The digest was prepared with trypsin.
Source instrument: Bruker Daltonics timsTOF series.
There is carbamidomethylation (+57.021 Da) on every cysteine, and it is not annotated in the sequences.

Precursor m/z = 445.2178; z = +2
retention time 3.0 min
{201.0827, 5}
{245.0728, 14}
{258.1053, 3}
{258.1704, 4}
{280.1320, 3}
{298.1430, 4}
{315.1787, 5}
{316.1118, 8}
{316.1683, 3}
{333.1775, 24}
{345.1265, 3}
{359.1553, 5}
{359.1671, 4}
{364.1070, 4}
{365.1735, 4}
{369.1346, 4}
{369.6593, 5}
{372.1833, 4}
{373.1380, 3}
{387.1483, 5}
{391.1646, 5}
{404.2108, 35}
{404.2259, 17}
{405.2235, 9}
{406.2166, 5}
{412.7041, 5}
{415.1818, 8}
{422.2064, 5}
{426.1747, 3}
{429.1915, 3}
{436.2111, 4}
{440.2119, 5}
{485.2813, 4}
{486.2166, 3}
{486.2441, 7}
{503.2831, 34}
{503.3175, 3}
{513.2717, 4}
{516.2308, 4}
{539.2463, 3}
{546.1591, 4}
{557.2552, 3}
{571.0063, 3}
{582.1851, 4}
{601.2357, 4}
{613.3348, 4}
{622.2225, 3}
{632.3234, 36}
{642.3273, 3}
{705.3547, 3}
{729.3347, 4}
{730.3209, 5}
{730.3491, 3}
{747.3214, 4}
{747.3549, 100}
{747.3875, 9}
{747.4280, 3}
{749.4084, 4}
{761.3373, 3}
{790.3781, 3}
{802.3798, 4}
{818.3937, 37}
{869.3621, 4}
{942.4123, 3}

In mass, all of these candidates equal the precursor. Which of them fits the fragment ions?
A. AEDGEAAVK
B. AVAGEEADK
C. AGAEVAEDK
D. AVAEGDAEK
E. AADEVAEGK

AADEVAEGK, option E. Counting the matched b and y ions gives 3 for A, 3 for B, 1 for C, 1 for D and 10 for E.

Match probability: 99%
Annotation:
b3+	258.1053
internal ADE	316.1118
y3+	333.1775
a4+	359.1553
y7-H2O++	365.1735
b4-H2O+	369.1346
b4+	387.1483
y4+	404.2108
internal ADEV	415.1818
parent-H2O++	436.2111
y5-H2O+	485.2813
b5+	486.2166
y5+	503.2831
b6-H2O+	539.2463
b6+	557.2552
y6+	632.3234
y7-H2O+	729.3347
y7-NH3+	730.3209
y7+	747.3549
y8+	818.3937